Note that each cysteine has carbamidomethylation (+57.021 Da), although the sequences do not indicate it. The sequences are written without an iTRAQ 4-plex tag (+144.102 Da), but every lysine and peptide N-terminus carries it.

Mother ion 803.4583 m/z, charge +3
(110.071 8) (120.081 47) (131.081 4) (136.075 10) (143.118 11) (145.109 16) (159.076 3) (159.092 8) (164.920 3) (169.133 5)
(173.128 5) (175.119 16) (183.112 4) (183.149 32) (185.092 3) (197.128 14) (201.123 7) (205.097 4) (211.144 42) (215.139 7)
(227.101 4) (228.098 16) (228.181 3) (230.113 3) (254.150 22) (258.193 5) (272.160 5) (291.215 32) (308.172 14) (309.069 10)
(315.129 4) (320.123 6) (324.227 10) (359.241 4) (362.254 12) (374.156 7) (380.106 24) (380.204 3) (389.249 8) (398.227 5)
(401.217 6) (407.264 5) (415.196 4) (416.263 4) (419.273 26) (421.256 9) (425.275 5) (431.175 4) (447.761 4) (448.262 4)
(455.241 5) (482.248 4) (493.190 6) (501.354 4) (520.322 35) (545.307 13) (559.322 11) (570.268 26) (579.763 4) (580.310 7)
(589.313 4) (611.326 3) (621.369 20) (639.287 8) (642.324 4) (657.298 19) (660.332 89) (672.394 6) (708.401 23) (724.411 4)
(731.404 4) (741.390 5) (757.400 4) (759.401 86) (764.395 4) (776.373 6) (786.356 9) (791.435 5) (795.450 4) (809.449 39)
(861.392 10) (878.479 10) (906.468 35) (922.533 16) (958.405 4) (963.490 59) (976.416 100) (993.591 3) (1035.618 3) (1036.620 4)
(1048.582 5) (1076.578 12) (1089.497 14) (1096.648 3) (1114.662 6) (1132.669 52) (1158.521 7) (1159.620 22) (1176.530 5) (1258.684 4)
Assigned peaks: 291.215 (y1 +K), 362.254 (y2 +A), 419.273 (y3 +G), 520.322 (y4 +T), 621.369 (y5 +T), 708.401 (y6 +S), 809.449 (y7 +T), 922.533 (y8 +I), 1035.618 (y9 +L), 1132.669 (y10 +P), 258.193 (b1 +L), 359.241 (b2 +T), 416.263 (b3 +G), 545.307 (b4 +E), 660.332 (b5 +D), 759.401 (b6 +V), 906.468 (b7 +F), 963.490 (b8 +G), 1076.578 (b9 +I), 791.435 (y7-H2O), 1114.662 (y10-H2O), 642.324 (b5-H2O), 741.390 (b6-H2O), 1159.620 (b10-H2O), 1258.684 (b11-H2O), 731.404 (a6), 878.479 (a7), 1048.582 (a9), 131.081 (internal TG-CO), 159.076 (internal TG), 169.133 (internal VP-CO), 173.128 (internal TV-CO), 183.112 (internal TV-H2O), 183.149 (internal PL-CO), 197.128 (internal VP), 201.123 (internal TV), 205.097 (internal FG), 211.144 (internal PL), 215.139 (internal IT), 230.113 (internal TGA), 254.150 (internal GIT-H2O), 272.160 (internal GIT), 324.227 (internal PLI), 425.275 (internal PLIT), 120.081 (F immonium), 145.109 (tag ion), 1036.620 (y9 isotope)
Top candidate: LTGEDVFGITVPLITSTTGAK (very high)
Modifications: only the fixed ones; Formula: C103[13C]6H182N24[15N]2O34; Theoretical neutral mass: 2407.3454 Da; Error: +3.2 ppm; Share of listed intensity explained: 64%; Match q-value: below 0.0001; Protein: Tyrosine--tRNA ligase, mitochondrial (Yars2, Q8BYL4); Measured neutral mass: 2407.353 Da; Residues whose order the peaks leave open: T10-V11

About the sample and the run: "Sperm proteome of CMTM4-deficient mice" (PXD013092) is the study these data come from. The specimen is from Mus musculus. The sample: material: sperm; itraq mix: Cmtm4 knockout and wild type. Protein digestion was performed with trypsin. The data come from Q Exactive.